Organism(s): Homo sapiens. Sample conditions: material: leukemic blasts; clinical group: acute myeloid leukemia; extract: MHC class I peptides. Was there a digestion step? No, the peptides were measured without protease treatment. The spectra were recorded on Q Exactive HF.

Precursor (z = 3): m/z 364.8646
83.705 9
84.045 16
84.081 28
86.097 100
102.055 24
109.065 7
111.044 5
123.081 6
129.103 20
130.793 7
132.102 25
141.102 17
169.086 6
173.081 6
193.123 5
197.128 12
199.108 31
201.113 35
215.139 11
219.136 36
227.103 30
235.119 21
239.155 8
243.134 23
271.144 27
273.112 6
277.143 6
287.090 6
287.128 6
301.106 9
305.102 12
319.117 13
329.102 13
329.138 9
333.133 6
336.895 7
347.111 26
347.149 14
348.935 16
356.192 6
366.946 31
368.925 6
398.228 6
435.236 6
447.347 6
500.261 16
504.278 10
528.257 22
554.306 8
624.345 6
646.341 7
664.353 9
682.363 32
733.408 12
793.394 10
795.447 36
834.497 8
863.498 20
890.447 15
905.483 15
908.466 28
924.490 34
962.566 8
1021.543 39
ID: APELQRHEL
Confidence: 0.99
Alternatives: nothing close
Mods: none
Monoisotopic mass: 1091.5724 Da
Precursor mass error: -0.4 ppm
Intensity explained: 35%
Backbone bonds with an ion: 6 of 8
Observed mass: 1091.572 Da
Order not fixed by the main ion series: R6-E8
Fragment matches: 84.045 is imm. E-H2O; 86.097 is imm. L/I; 102.055 is imm. E; 132.102 is y1; 141.102 is a2; 243.134 is y2-H2O; 398.228 is y6^2; 554.306 is y4; 624.345 is internal-PELQR; 664.353 is y5-H2O; 682.363 is y5; 795.447 is y6; 924.490 is y7; 1021.543 is y8